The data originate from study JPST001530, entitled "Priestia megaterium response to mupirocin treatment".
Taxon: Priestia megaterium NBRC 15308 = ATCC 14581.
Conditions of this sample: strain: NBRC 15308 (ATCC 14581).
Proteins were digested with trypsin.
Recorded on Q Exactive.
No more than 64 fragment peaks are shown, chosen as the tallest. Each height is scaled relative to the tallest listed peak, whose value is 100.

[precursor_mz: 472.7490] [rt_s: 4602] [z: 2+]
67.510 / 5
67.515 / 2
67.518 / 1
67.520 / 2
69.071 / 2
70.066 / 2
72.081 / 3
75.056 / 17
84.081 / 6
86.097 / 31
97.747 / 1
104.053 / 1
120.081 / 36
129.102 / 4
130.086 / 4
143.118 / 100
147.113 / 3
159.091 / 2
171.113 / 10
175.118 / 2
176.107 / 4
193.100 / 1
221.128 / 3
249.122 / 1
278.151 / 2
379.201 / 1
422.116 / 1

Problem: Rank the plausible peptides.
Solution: GIFTFTMK
Assignment confidence: probable

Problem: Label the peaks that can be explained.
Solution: imm(K-NH3) (84.081); imm(L/I) (86.097); imm(M) (104.053); imm(F) (120.081); y1-H2O (129.102); y1-NH3 (130.086); a2 (143.118); y1 (147.113); b2 (171.113); int(FT-CO) (221.128); int(FT) (249.122); y2 (278.151); y3 (379.201)